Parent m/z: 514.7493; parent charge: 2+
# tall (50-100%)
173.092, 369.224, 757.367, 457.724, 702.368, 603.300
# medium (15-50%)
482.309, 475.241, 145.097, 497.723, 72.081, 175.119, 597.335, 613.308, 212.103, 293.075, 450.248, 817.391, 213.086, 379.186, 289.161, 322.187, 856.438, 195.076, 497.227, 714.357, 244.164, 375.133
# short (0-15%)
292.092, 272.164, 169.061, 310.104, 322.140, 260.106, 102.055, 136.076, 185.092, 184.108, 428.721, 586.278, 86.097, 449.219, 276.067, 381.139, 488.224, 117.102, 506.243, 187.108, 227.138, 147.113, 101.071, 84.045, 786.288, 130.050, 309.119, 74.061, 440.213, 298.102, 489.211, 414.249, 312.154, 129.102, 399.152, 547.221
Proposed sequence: NPDVQWNR (99%)
Formula: C44H65N15O14; Theoretical neutral mass: 1027.4835 Da; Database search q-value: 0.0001; Source protein: Cytochrome c oxidase subunit NDUFA4 (PSYICH_LOCUS13313, A0A9P0GJA9)
Fragment annotation:
  457.72 y7(2+)
  702.37 y5
  603.30 y4
  475.24 y3
  72.08 Imm-V
  175.12 y1
  212.10 b2
  817.39 y6
  289.16 y2
  195.08 b2-NH3
  310.10 b3-NH3
  184.11 a2
  586.28 y4-NH3
  449.22 y7-NH3(2+)
  101.07 Imm-Q
  84.05 Imm-Q-NH3
  309.12 b3-H2O
  440.21 int(PDVQ)
  312.15 int(PDV)
Likely also present: TAVC(+57.02)DIPPR/2 at m/z 514.76, with b2 173.09, y3 369.22, y4 482.31, b5 547.22, y5 597.34, y6 757.37, y7 856.44

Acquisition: Sample species: Psylliodes chrysocephalus. Sample details: material: whole body, adult females (pool of 4). Peptides were produced with trypsin as the protease. Instrument: Q Exactive, HCD.